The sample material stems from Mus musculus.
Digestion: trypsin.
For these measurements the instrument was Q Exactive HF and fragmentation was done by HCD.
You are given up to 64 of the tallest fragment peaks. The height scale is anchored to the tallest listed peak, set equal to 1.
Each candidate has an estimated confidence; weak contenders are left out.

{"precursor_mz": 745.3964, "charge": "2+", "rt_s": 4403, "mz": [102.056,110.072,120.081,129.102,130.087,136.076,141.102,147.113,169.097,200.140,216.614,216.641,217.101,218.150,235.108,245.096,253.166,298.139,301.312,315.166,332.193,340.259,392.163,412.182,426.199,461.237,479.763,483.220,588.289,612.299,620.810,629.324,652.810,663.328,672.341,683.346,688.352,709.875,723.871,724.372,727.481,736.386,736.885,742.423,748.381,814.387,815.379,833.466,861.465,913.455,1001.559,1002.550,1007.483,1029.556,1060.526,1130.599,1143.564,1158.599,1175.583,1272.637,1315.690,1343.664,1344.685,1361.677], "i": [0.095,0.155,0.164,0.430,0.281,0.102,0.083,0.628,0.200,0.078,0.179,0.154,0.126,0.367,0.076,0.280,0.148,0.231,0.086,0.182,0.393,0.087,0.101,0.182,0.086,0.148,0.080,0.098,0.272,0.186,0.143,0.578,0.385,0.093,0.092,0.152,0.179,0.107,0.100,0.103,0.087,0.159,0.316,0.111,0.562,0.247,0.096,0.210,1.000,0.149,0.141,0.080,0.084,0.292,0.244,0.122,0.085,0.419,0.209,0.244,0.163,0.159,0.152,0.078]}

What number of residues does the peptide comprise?
13 residues.

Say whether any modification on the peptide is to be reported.
No, none.

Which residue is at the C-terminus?
Lysine, symbol K.

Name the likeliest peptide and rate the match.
{"LRCVFELPAENAK": 0.99}

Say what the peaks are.
immonium E (102.056), immonium F (120.081), y(1)-H2O+ (129.102), y(1)-NH3+ (130.087), PA-CO internal (141.102), y(1)+ (147.113), PA internal (169.097), y(2)-H2O+ (200.140), y(2)+ (218.150), b(2)-NH3+ (253.166), PAE internal (298.139), y(6)++ (315.166), y(3)+ (332.193), PAEN internal (412.182), y(4)+ (461.237), b(8)++ (479.763), PAENA internal (483.220), y(6)-NH3+ (612.299), y(6)+ (629.324), b(12)++ (672.341), precursor-H2O++ (736.386), precursor-NH3++ (736.885), b(6)+ (748.381), a(7)+ (833.466), b(7)+ (861.465), a(9)+ (1001.559), b(9)+ (1029.556), a(10)+ (1130.599), b(10)+ (1158.599), b(11)+ (1272.637), a(12)+ (1315.690), b(12)+ (1343.664)

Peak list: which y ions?
y1, y2, y3, y4 and y6.

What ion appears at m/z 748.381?
The peak at m/z 748.381 is assigned to b(6)+, which represents the first 6 residues (LRCVFE), charge 1+.

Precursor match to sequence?
Taking 745.3952 as the calculated m/z, the error equals +1.6 ppm.

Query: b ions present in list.
b6, b7, b8, b9, b10, b11 and b12.